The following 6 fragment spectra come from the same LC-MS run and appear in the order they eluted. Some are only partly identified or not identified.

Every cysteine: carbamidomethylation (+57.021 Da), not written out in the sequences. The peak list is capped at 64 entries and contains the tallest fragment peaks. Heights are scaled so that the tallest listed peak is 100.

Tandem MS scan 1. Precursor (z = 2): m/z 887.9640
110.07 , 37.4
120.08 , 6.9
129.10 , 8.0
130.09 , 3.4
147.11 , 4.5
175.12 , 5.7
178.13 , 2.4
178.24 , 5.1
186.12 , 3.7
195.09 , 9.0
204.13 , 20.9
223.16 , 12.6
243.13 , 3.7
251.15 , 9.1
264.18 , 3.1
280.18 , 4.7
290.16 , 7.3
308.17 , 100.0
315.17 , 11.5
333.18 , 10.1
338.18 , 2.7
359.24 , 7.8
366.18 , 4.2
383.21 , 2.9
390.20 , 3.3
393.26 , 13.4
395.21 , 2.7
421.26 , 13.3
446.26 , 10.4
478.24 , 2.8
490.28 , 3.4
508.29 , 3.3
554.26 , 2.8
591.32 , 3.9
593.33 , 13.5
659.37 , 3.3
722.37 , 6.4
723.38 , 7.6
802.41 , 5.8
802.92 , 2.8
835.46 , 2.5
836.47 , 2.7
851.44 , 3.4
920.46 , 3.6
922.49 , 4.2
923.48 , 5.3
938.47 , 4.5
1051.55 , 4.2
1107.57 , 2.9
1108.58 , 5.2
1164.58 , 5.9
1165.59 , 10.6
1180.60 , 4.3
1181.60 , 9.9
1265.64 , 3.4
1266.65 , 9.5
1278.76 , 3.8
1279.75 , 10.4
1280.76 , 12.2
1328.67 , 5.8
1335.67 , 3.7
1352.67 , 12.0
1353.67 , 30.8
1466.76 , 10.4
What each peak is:
147.11  y(1)
204.13  y(2)
333.18  y(3)
446.26  y(4)
593.33  y(5)
722.37  y(6)
835.46  y(7)
922.49  y(8)
1107.57  y(11)
1265.64  y(13)
1352.67  y(14)
308.17  b(3)
421.26  b(4)
508.29  b(5)
723.38  b(8)
851.44  b(10)
938.47  b(11)
1051.55  b(12)
1180.60  b(13)
129.10  y(1)-H2O
130.09  y(1)-NH3
186.12  y(2)-H2O
315.17  y(3)-H2O
290.16  b(3)-H2O
490.28  b(5)-H2O
920.46  b(11)-H2O
280.18  a(3)
393.26  a(4)
195.09  internal-GH
223.16  internal-HI-CO
243.13  internal-LE
251.15  internal-HI
338.18  internal-HIS
390.20  internal-LEF
110.07  Imm-H
120.08  Imm-F
836.47  y(7) 13C
923.48  y(8) 13C
1181.60  b(13) 13C
1266.65  y(13) 13C
1353.67  y(14) 13C
Best hit: IGHISTGGGASLEFLEGK selected as M+2
Probability correct: 0.99
Molecular formula: C78H125N21O26
Explained intensity: 78%

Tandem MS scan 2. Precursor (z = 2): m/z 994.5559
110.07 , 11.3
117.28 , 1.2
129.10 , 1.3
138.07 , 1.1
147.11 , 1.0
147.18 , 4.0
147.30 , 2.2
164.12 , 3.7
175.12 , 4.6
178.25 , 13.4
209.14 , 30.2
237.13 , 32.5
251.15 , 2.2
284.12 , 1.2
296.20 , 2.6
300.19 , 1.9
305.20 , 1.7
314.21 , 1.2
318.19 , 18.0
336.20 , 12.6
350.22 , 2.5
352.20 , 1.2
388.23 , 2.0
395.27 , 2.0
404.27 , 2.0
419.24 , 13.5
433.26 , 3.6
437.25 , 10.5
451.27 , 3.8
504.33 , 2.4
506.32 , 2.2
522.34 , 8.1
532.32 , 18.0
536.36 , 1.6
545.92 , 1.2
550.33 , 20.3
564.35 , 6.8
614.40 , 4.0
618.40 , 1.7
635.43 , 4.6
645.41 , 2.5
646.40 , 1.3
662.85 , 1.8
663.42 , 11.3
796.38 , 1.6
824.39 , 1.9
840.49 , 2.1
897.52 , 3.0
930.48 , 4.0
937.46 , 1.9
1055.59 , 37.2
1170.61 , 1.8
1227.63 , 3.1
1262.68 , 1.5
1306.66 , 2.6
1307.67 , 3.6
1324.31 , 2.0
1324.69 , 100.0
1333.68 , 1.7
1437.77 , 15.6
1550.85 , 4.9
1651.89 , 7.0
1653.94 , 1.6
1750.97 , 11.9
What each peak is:
175.12  y(1)
388.23  y(4)
614.40  y(6)
840.49  y(8)
897.52  y(9)
1055.59  y(11)
1170.61  y(12)
1227.63  y(13)
1324.69  y(14)
662.85  y(14)++
1437.77  y(15)
1550.85  y(16)
1651.89  y(17)
1750.97  y(18)
237.13  b(2)
336.20  b(3)
437.25  b(4)
550.33  b(5)
663.42  b(6)
318.19  b(3)-H2O
419.24  b(4)-H2O
532.32  b(5)-H2O
645.41  b(6)-H2O
209.14  a(2)
522.34  a(5)
635.43  a(6)
284.12  internal-GPE
296.20  internal-VTL-H2O
314.21  internal-VTL
110.07  Imm-H
Best hit: HVVTLIPGDGTGPELIAAAR selected as M+1
Probability correct: 0.99
Molecular formula: C88H147N25O27
Explained intensity: 82%

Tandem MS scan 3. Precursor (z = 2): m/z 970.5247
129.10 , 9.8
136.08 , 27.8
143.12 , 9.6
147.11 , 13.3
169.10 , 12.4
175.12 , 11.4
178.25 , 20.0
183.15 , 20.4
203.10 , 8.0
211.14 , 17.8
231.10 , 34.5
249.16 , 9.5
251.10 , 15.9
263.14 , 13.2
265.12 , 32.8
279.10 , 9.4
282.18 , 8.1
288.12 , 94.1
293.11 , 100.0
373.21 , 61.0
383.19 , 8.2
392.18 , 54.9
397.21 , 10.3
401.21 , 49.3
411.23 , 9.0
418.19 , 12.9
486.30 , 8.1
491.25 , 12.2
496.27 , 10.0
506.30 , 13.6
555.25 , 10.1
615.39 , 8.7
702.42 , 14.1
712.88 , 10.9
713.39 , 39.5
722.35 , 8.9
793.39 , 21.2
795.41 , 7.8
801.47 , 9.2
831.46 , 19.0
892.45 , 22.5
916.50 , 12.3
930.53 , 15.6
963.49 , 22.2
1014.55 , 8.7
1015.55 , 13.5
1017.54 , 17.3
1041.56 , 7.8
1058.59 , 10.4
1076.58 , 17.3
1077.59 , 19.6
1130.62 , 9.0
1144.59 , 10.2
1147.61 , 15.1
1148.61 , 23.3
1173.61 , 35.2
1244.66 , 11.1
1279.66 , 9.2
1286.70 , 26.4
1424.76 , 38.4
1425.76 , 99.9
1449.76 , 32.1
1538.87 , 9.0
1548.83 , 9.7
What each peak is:
147.11  y(1)
1014.55  y(10)
1424.76  y(14)
712.88  y(14)++
231.10  b(2)
288.12  b(3)
401.21  b(4)
129.10  y(1)-H2O
383.19  b(4)-H2O
496.27  b(5)-H2O
203.10  a(2)
373.21  a(4)
282.18  internal-IPA
411.23  internal-PALE
713.39  y(14)++ 13C
1015.55  y(10) 13C
1425.76  y(14) 13C
Best hit: TEGIIPALESSHAVALAMK selected as M+2
Probability correct: 0.65
Other candidates: another sequence or form (0.35)

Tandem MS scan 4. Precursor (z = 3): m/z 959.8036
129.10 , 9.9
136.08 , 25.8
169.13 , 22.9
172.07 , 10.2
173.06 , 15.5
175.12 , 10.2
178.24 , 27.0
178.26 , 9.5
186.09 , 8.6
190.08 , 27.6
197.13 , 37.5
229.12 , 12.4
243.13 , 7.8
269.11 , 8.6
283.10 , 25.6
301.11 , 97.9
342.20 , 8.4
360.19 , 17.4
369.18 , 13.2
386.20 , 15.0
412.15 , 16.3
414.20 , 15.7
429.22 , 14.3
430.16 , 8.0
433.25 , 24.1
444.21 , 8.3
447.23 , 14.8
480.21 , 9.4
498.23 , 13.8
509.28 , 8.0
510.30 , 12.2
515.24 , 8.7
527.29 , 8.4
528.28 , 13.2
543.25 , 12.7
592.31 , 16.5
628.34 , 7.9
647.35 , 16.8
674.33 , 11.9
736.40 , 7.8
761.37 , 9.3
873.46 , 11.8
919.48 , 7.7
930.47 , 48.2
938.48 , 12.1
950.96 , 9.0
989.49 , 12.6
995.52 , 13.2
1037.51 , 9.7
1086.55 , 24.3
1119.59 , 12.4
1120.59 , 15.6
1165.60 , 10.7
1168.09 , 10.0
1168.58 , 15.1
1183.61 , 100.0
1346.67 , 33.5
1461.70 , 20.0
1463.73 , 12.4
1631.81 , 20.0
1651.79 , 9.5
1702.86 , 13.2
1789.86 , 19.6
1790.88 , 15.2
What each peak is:
510.30  y(4)
647.35  y(5)
873.46  y(7)
930.47  y(8)
1086.55  y(10)
1183.61  y(11)
592.31  y(11)++
1346.67  y(12)
1461.70  y(13)
1631.81  y(15)
1702.86  y(16)
1789.86  y(17)
1168.09  y(22)++
173.06  b(2)
301.11  b(3)
414.20  b(4)
543.25  b(5)
129.10  y(1)-H2O
1165.60  y(11)-H2O
283.10  b(3)-H2O
386.20  a(4)
515.24  a(5)
169.13  internal-PV-CO
186.09  internal-GQ
197.13  internal-PV
229.12  internal-LD
243.13  internal-IE
360.19  internal-PVY
447.23  internal-PVYS
136.08  Imm-Y
Best hit: N[Deamidated]GQIEPVYSVSAGLDYPGVGPEHSYLK
Probability correct: 0.85
Other candidates: NGQ[Deamidated]IEPVYSVSAGLDYPGVGPEHSYLK (0.10)
Molecular formula: C130H193N31O43
Explained intensity: 63%

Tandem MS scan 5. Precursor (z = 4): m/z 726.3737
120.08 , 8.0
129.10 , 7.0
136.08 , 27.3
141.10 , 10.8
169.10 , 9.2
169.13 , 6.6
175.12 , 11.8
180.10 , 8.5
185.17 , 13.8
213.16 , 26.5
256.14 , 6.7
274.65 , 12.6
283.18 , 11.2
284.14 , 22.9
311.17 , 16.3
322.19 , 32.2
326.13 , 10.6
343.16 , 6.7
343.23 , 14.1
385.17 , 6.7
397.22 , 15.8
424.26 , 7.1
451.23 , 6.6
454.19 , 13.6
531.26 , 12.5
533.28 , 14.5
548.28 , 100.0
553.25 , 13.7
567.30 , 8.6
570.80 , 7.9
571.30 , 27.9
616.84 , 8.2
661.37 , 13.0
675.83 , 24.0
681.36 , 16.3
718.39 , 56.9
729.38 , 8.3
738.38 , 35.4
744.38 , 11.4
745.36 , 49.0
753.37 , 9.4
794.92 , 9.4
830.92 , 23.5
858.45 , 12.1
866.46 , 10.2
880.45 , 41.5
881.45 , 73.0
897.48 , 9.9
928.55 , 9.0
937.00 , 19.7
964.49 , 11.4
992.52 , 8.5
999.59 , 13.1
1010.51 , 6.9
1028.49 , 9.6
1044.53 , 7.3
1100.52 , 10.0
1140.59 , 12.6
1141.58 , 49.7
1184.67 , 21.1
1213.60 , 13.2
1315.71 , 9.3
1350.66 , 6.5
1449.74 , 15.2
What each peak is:
175.12  y(1)
322.19  y(2)
451.23  y(3)
548.28  y(4)
274.65  y(4)++
661.37  y(5)
718.39  y(6)
881.45  y(7)
1028.49  y(8)
1141.58  y(9)
571.30  y(9)++
326.13  b(3)
454.19  b(4)
553.25  b(5)
753.37  b(7)
1100.52  b(10)
1213.60  b(11)
1350.66  b(12)
675.83  b(12)++
1449.74  b(13)
830.92  b(16)++
880.45  b(17)++
937.00  b(18)++
1010.51  b(19)++
531.26  y(4)-NH3
964.49  y(8)-CH4SO
185.17  internal-VL-CO
213.16  internal-VL
311.17  internal-VPGG
424.26  internal-PGGVL
120.08  Imm-F
136.08  Imm-Y
Best hit: MGHQVTVFEALHVPGGVLM[Oxidation]YGIPEFR selected as M+2
Probability correct: 0.99
Molecular formula: C133H202N34O35S2
Explained intensity: 64%

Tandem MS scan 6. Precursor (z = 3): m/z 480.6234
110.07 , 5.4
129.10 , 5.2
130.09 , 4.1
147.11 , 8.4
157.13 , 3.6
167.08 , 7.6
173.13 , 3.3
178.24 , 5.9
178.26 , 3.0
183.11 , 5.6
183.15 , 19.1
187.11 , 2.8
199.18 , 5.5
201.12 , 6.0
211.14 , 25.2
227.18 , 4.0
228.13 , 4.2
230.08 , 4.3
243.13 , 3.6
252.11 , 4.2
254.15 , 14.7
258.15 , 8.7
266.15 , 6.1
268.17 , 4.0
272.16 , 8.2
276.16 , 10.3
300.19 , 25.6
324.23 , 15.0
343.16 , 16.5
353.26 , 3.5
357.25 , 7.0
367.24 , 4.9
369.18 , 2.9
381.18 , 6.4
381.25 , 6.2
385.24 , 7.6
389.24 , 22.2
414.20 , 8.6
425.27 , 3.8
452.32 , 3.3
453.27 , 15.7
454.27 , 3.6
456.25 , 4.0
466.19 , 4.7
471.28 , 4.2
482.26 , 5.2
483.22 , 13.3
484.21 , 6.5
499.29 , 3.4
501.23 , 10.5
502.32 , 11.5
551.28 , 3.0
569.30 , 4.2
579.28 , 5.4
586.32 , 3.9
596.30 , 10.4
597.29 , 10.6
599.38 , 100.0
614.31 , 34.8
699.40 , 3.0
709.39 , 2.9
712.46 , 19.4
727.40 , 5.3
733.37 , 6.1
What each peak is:
147.11  y(1)
276.16  y(2)
389.24  y(3)
502.32  y(4)
599.38  y(5)
300.19  y(5)++
712.46  y(6)
201.12  b(2)
272.16  b(3)
385.24  b(4)
499.29  b(5)
614.31  b(6)
727.40  b(7)
129.10  y(1)-H2O
130.09  y(1)-NH3
258.15  y(2)-H2O
183.11  b(2)-H2O
254.15  b(3)-H2O
367.24  b(4)-H2O
482.26  b(5)-NH3
596.30  b(6)-H2O
597.29  b(6)-NH3
709.39  b(7)-H2O
173.13  a(2)
357.25  a(4)
586.32  a(6)
699.40  a(7)
183.15  internal-LP-CO
199.18  internal-LL-CO
211.14  internal-LP
227.18  internal-LL
228.13  internal-IN
230.08  internal-ND
243.13  internal-LE
324.23  internal-LLP
343.16  internal-IND
414.20  internal-AIND
453.27  internal-PLLE
Best hit: ISAINDLLPLLEK selected as M+1
Probability correct: 0.99
Molecular formula: C66H115N15O20
Explained intensity: 78%

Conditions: The material is from Moorella thermoacetica ATCC 39073. Proteomics of the Moorella thermoacetica-CdS photosynthetic biohybrid system, aiming to clarify electron transport, CO2 fixation and energy production. enzyme=trypsin. Instrument: Orbitrap Fusion Lumos, HCD.